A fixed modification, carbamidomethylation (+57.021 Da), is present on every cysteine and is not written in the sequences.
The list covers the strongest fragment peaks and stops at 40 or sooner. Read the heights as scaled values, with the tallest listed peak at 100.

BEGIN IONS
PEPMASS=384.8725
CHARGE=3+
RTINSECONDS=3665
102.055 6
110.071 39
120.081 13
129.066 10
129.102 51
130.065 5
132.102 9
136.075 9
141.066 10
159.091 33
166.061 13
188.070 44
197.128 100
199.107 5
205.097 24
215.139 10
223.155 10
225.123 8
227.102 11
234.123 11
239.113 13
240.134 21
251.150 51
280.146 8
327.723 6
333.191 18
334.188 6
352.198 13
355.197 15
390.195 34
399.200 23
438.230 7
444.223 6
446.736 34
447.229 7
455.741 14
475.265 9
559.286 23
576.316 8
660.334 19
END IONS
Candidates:
* ELLHTPEKW (0.99)
Modifications: none
Formula: C54H81N13O15
Precursor mass error: -1.6 ppm
Explained intensity: 59%
Bond coverage: 6 of 8
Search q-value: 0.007
Source protein: Epoxide hydrolase 1 (EPHX1, P07099)
Organism: Homo sapiens
Residues the ladder does not order: E1-L2, P6-E7
Peak labels:
102.055  a1
110.071  imm(H)
159.091  imm(W)
199.107  int TP
205.097  y1
215.139  a2
223.155  int LH-CO
225.123  b2-H2O
227.102  int PE
239.113  int HT
251.150  int LH
280.146  y4++
333.191  y2
334.188  int LHT-H2O
352.198  int LHT
355.197  int PEK
390.195  y6-H2O++
399.200  y6++
444.223  y3-H2O
446.736  y7-H2O++
447.229  y7-NH3++
455.741  y7++
475.265  b4-H2O
559.286  y4
576.316  b5-H2O
660.334  y5

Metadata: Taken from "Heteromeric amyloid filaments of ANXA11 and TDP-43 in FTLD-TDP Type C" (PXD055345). The biological material was derived from Homo sapiens. Sample details: material: prefrontal cortex, sarkosyl-insoluble filament extract; clinical group: FTLD-TDP type C; extract: sarkosyl-insoluble, chymotrypsin digest; fraction: 2. The peptides come from proteins digested with chymotrypsin. The spectra come from Q Exactive Plus, and fragmentation was by HCD.